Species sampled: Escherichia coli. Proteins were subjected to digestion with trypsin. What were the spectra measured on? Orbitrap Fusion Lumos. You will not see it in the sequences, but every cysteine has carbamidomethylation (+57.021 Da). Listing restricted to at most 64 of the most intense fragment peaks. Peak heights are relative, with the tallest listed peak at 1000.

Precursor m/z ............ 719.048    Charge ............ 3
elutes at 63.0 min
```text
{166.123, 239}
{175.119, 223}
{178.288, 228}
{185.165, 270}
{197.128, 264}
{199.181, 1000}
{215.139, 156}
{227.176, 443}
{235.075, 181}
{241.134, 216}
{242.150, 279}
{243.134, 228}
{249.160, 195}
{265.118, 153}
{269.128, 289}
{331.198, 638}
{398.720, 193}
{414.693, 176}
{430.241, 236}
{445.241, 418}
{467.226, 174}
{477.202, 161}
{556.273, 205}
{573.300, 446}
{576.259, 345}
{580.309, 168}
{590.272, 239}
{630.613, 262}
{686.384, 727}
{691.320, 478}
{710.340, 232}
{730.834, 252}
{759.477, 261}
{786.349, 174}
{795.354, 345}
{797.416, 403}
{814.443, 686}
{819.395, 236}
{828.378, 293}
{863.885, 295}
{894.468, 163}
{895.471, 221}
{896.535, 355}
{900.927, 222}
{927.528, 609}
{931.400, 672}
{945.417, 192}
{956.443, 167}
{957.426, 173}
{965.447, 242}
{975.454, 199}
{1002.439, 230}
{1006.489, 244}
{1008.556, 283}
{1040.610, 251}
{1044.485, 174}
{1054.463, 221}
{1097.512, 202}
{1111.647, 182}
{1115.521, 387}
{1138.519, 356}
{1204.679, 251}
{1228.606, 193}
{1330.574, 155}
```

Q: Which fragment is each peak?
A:
331.198 y(3)
445.241 y(4)
573.300 y(5)
686.384 y(6)
814.443 y(7)
927.528 y(8)
1040.610 y(9)
1111.647 y(10)
227.176 b(2)
931.400 b(9)
1044.485 b(10)
1115.521 b(11)
1228.606 b(12)
556.273 y(5)-NH3
797.416 y(7)-NH3
398.720 y(7)-H2O++
1097.512 b(11)-H2O
199.181 a(2)
242.150 internal LQ

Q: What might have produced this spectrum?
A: LIGSDDQSDIALLQIQNPSK
Match probability: 0.99
Other possibilities: none in contention

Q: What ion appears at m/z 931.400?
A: m/z 931.400 is labelled b(9), which refers to the first 9 residues (LIGSDDQSD), charge 1+.